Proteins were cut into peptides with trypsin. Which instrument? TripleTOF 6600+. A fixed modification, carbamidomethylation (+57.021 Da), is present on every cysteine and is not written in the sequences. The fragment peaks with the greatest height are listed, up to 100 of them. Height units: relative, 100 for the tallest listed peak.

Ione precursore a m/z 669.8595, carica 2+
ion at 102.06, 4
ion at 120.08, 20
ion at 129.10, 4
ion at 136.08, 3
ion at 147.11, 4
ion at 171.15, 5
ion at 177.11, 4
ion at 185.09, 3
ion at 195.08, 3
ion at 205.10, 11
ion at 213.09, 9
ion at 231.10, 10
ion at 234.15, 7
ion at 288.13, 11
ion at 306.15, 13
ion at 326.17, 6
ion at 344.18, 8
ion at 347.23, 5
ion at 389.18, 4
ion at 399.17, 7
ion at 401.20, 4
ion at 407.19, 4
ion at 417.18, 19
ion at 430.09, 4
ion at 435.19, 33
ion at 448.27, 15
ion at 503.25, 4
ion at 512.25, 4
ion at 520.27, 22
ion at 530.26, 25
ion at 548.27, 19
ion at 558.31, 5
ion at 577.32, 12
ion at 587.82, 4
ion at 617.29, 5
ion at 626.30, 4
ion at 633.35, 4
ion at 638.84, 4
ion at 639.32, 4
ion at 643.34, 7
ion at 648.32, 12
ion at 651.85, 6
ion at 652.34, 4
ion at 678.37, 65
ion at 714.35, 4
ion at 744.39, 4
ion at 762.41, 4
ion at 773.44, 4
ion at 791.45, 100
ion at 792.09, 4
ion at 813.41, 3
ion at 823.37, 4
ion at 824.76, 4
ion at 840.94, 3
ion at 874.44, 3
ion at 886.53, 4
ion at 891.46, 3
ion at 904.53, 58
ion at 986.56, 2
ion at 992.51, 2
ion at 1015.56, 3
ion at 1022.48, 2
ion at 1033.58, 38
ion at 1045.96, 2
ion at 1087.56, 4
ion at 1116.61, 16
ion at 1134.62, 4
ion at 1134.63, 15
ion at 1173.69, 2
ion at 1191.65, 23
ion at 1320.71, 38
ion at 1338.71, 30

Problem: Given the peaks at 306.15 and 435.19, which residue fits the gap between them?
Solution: The interval measures 129.04 and matches glutamate (E), residue mass 129.04.

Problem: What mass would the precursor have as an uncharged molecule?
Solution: Evaluating 2 × (m/z − 1.00728) gives 1337.704 Da.

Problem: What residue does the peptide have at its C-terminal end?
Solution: K (lysine).

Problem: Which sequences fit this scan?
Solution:
#1 FGTEIITETISK (confidence 0.99)

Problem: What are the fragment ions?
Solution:
- 791.45: y7
- 678.37: y6
- 904.53: y8
- 1033.58: y9
- 435.19: b4
- 1338.71: precursor
- 530.26: b5-H2O
- 1191.65: y11
- 520.27: a5
- 120.08: imm. F
- 548.27: b5
- 417.18: b4-H2O
- 1116.61: y10-H2O
- 448.27: y4
- 306.15: b3
- 577.32: y5
- 288.13: b3-H2O
- 205.10: b2
- 231.10: int TE
- 213.09: int TE-H2O
- 344.18: int TEI
- 234.15: y2
- 643.34: b6-H2O
- 326.17: int TEI-H2O
- 347.23: y3
- 1134.62: y10
- 147.11: y1
- 401.20: int GTEI
- 762.41: b7
- 773.44: y7-H2O
- 744.39: b7-H2O
- 102.06: imm. E
- 129.10: y1-H2O
- 407.19: a4
- 587.82: y11-NH3(2+)
- 886.53: y8-H2O
- 1087.56: b10-H2O
- 891.46: b8
- 1015.56: y9-H2O

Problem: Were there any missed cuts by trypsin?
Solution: Count: 0.